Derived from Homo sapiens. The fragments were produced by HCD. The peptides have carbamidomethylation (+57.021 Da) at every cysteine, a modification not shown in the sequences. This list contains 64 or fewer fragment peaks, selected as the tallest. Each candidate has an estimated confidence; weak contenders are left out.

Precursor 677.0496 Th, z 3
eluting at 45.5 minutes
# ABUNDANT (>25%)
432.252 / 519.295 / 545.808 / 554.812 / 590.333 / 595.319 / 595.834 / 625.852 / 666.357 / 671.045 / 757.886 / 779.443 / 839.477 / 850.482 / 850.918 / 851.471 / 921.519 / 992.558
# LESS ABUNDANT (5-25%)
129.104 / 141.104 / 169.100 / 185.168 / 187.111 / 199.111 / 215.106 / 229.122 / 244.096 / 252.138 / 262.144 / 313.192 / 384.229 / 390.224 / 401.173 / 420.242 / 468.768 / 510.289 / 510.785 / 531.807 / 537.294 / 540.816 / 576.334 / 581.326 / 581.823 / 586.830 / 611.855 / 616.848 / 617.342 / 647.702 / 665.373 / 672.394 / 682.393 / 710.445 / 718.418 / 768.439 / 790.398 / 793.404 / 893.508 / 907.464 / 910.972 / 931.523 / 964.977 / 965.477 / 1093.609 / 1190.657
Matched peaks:
- y2, 262.144
- y4, 432.252
- y5, 595.319
- y6, 666.357
- y7, 779.443
- y7^2+, 390.224
- y8, 850.482
- y9, 921.519
- y10, 992.558
- y11, 1093.609
- y12, 1190.657
- y12^2+, 595.834
- y1-18, 129.104
- y12-18^2+, 586.830
- a2, 185.168
- int. PT, 199.111
- int. IN(+0.98), 229.122
Suggested sequence: VLRIIN(+0.98)EPTAAAIAYGLDK (confidence 75%); VLRIINEPTAAAIAYGLDK picked at isotope +1 (confidence 15%); VLR(+0.98)IINEPTAAAIAYGLDK (confidence 5%)
Observed mass: 2028.127 Da